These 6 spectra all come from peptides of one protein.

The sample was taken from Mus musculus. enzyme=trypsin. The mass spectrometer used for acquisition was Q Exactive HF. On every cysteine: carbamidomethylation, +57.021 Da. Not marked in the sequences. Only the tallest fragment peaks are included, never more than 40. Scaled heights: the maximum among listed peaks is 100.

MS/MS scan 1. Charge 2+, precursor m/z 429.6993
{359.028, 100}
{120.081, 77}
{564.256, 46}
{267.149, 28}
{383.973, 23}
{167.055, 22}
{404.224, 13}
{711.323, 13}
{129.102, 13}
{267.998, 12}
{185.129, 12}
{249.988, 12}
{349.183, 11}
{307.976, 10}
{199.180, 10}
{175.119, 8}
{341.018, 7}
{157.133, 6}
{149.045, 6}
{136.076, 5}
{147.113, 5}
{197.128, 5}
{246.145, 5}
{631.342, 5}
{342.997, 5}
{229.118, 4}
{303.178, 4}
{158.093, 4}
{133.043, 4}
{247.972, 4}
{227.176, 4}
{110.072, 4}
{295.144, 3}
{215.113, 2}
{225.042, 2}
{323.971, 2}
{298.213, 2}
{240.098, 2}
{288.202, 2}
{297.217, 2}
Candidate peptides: {"FFCTAGR": 0.99}
Annotated peaks:
{359.028, 100} = ?
{120.081, 77} = imm(F)
{564.256, 46} = y5
{267.149, 28} = a2
{383.973, 23} = ?
{167.055, 22} = ?
{404.224, 13} = y4
{711.323, 13} = y6
{129.102, 13} = ?
{267.998, 12} = ?
{185.129, 12} = ?
{249.988, 12} = ?
{349.183, 11} = ?
{307.976, 10} = ?
{199.180, 10} = ?
{175.119, 8} = y1
{341.018, 7} = ?
{157.133, 6} = ?
{149.045, 6} = ?
{136.076, 5} = ?
{147.113, 5} = ?
{197.128, 5} = ?
{246.145, 5} = ?
{631.342, 5} = ?
{342.997, 5} = ?
{229.118, 4} = ?
{303.178, 4} = y3
{158.093, 4} = y1-NH3
{133.043, 4} = imm(C(cam))
{247.972, 4} = ?
{227.176, 4} = ?
{110.072, 4} = ?
{295.144, 3} = b2
{215.113, 2} = y2-NH3
{225.042, 2} = ?
{323.971, 2} = ?
{298.213, 2} = ?
{240.098, 2} = ?
{288.202, 2} = ?
{297.217, 2} = ?

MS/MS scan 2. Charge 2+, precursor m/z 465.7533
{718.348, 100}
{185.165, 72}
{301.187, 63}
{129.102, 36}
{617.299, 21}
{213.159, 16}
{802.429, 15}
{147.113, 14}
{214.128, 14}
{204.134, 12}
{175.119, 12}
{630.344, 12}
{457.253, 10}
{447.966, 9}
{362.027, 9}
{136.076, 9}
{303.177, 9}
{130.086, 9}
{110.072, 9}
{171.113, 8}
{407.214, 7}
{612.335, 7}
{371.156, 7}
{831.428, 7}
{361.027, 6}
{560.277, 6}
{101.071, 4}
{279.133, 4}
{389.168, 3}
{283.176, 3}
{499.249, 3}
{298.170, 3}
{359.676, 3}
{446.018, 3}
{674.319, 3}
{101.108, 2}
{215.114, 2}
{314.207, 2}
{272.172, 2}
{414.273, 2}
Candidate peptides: {"VITGQEAGR": 0.99}
Annotated peaks:
{718.348, 100} = y7
{185.165, 72} = a2
{301.187, 63} = ?
{129.102, 36} = ?
{617.299, 21} = y6
{213.159, 16} = b2
{802.429, 15} = ?
{147.113, 14} = ?
{214.128, 14} = y2-H2O
{204.134, 12} = ?
{175.119, 12} = y1
{630.344, 12} = ?
{457.253, 10} = ?
{447.966, 9} = ?
{362.027, 9} = ?
{136.076, 9} = ?
{303.177, 9} = y3
{130.086, 9} = ?
{110.072, 9} = ?
{171.113, 8} = ?
{407.214, 7} = y8-H2O²⁺
{612.335, 7} = ?
{371.156, 7} = ?
{831.428, 7} = y8
{361.027, 6} = ?
{560.277, 6} = y5
{101.071, 4} = imm(Q)
{279.133, 4} = ?
{389.168, 3} = ?
{283.176, 3} = ?
{499.249, 3} = ?
{298.170, 3} = ?
{359.676, 3} = y7²⁺
{446.018, 3} = ?
{674.319, 3} = ?
{101.108, 2} = ?
{215.114, 2} = y2-NH3
{314.207, 2} = b3
{272.172, 2} = ?
{414.273, 2} = ?
Apparently also in the isolation window: KSEATIPGK/2 at m/z 465.77, with y1 147.11, y2 204.13, y3 301.19, y4 414.27, b6 630.34, y8 802.43

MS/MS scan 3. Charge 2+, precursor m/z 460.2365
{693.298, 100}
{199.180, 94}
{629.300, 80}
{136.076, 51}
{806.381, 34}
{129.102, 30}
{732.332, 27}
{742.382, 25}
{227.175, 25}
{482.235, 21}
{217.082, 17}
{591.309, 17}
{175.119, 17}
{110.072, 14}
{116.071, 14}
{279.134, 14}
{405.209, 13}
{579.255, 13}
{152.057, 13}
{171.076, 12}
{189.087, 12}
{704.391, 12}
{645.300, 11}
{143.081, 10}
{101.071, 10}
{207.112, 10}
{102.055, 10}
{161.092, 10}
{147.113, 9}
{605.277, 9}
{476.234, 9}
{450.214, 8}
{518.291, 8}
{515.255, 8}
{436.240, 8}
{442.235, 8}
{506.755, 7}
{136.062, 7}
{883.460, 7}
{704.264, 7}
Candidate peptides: {"ILNEM[+15.9949]QR": 0.99}
Annotated peaks:
{693.298, 100} = y5
{199.180, 94} = a2
{629.300, 80} = y5-CH4SO
{136.076, 51} = ?
{806.381, 34} = y6
{129.102, 30} = ?
{732.332, 27} = ?
{742.382, 25} = y6-CH4SO
{227.175, 25} = b2
{482.235, 21} = ?
{217.082, 17} = ?
{591.309, 17} = ?
{175.119, 17} = y1
{110.072, 14} = ?
{116.071, 14} = ?
{279.134, 14} = ?
{405.209, 13} = ?
{579.255, 13} = y4
{152.057, 13} = ?
{171.076, 12} = ?
{189.087, 12} = ?
{704.391, 12} = ?
{645.300, 11} = ?
{143.081, 10} = ?
{101.071, 10} = imm(Q)
{207.112, 10} = ?
{102.055, 10} = imm(E)
{161.092, 10} = ?
{147.113, 9} = ?
{605.277, 9} = ?
{476.234, 9} = ?
{450.214, 8} = y3
{518.291, 8} = ?
{515.255, 8} = y4-CH4SO
{436.240, 8} = ?
{442.235, 8} = ?
{506.755, 7} = ?
{136.062, 7} = ?
{883.460, 7} = ?
{704.264, 7} = ?

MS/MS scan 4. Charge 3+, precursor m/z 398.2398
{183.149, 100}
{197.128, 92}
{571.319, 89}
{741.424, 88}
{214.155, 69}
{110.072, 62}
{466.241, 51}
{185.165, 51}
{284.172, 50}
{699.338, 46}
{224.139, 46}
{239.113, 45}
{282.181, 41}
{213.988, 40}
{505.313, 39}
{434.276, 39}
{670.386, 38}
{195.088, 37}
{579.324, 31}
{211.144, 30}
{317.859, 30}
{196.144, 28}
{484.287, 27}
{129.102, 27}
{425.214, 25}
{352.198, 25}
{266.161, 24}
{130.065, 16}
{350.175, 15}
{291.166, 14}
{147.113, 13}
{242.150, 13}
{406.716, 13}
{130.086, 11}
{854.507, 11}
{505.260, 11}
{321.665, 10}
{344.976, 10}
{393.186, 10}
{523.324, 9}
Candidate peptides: {"QLPIAVSSLHK": 0.99}
Annotated peaks:
{183.149, 100} = internal LP-CO
{197.128, 92} = ?
{571.319, 89} = y5
{741.424, 88} = y7
{214.155, 69} = a2
{110.072, 62} = imm(H)
{466.241, 51} = ?
{185.165, 51} = ?
{284.172, 50} = y2
{699.338, 46} = ?
{224.139, 46} = b2-H2O
{239.113, 45} = ?
{282.181, 41} = internal PIA
{213.988, 40} = ?
{505.313, 39} = b5-H2O
{434.276, 39} = b4-H2O
{670.386, 38} = y6
{195.088, 37} = ?
{579.324, 31} = ?
{211.144, 30} = internal LP
{317.859, 30} = y9³⁺
{196.144, 28} = ?
{484.287, 27} = y4
{129.102, 27} = y1-H2O
{425.214, 25} = internal SSLH
{352.198, 25} = ?
{266.161, 24} = y2-H2O
{130.065, 16} = ?
{350.175, 15} = ?
{291.166, 14} = ?
{147.113, 13} = y1
{242.150, 13} = b2
{406.716, 13} = ?
{130.086, 11} = y1-NH3
{854.507, 11} = y8
{505.260, 11} = ?
{321.665, 10} = ?
{344.976, 10} = ?
{393.186, 10} = ?
{523.324, 9} = b5

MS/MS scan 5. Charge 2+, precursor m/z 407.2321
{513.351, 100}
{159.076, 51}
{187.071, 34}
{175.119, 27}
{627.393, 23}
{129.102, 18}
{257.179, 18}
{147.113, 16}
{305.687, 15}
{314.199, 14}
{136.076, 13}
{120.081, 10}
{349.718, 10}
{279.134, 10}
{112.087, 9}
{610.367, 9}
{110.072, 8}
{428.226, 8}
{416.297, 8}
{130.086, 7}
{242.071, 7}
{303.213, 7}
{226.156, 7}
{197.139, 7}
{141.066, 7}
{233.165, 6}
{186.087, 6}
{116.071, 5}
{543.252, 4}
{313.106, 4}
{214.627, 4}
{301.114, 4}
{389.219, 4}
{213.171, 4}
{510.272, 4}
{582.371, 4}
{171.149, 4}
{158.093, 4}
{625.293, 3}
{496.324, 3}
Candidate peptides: {"DANPLKR": 0.99}
Annotated peaks:
{513.351, 100} = y4
{159.076, 51} = a2
{187.071, 34} = b2
{175.119, 27} = y1
{627.393, 23} = y5
{129.102, 18} = ?
{257.179, 18} = y4²⁺
{147.113, 16} = ?
{305.687, 15} = y5-NH3²⁺
{314.199, 14} = y5²⁺
{136.076, 13} = ?
{120.081, 10} = ?
{349.718, 10} = y6²⁺
{279.134, 10} = ?
{112.087, 9} = imm(R-NH3)
{610.367, 9} = y5-NH3
{110.072, 8} = ?
{428.226, 8} = ?
{416.297, 8} = y3
{130.086, 7} = ?
{242.071, 7} = ?
{303.213, 7} = y2
{226.156, 7} = ?
{197.139, 7} = ?
{141.066, 7} = ?
{233.165, 6} = ?
{186.087, 6} = internal AN
{116.071, 5} = ?
{543.252, 4} = ?
{313.106, 4} = ?
{214.627, 4} = ?
{301.114, 4} = b3
{389.219, 4} = ?
{213.171, 4} = ?
{510.272, 4} = ?
{582.371, 4} = ?
{171.149, 4} = ?
{158.093, 4} = y1-NH3
{625.293, 3} = ?
{496.324, 3} = y4-NH3

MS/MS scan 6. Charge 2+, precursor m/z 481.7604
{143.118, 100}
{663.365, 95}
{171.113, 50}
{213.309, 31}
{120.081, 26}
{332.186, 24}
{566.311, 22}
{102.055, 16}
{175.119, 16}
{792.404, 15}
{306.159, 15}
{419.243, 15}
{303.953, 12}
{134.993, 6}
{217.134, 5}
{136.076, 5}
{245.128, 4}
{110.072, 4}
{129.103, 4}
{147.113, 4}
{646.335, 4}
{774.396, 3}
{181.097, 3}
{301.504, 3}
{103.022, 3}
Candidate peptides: {"GLEPFLMR": 0.99}
Annotated peaks:
{143.118, 100} = a2
{663.365, 95} = y5
{171.113, 50} = b2
{213.309, 31} = ?
{120.081, 26} = imm(F)
{332.186, 24} = y5²⁺
{566.311, 22} = y4
{102.055, 16} = imm(E)
{175.119, 16} = y1
{792.404, 15} = y6
{306.159, 15} = y2
{419.243, 15} = y3
{303.953, 12} = ?
{134.993, 6} = ?
{217.134, 5} = internal PF-CO
{136.076, 5} = ?
{245.128, 4} = internal PF
{110.072, 4} = ?
{129.103, 4} = ?
{147.113, 4} = ?
{646.335, 4} = y5-NH3
{774.396, 3} = y6-H2O
{181.097, 3} = ?
{301.504, 3} = ?
{103.022, 3} = ?

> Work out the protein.
U6 snRNA (guanine-N(2))-methyltransferase THUMPD2 (Thumpd2, Q9CZB3).

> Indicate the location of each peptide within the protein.
FFCTAGR (18-24), GLEPFLMR (25-32), QLPIAVSSLHK (77-87), ILNEMQR (90-96), DANPLKR (129-135), VITGQEAGR (220-228).

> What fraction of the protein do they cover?
49 of 528 residues, which is 9%.